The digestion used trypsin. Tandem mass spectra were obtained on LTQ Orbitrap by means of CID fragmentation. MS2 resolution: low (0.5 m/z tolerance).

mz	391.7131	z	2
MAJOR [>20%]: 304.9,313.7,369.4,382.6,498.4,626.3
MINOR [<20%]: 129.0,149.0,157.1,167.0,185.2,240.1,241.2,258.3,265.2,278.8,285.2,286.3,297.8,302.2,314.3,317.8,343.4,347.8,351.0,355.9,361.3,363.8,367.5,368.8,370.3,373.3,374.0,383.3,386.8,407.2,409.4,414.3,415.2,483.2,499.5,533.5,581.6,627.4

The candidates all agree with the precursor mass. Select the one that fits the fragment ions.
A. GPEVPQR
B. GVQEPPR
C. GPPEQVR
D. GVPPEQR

Answer: B (GVQEPPR). Matches (b and y ions) = 3 for A, 7 for B, 1 for C and 5 for D.

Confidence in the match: probable
Identified fragments: a2 (129.0), b2 (157.1), b3 (285.2), y5-H2O^2 (304.9), y5^2 (313.7), y3 (369.4), y3 M+1 (370.3), p-H2O^2 (382.6), b4 (414.3), b4 M+1 (415.2), y4 (498.4), y4 M+1 (499.5), y5 (626.3), y5 M+1 (627.4)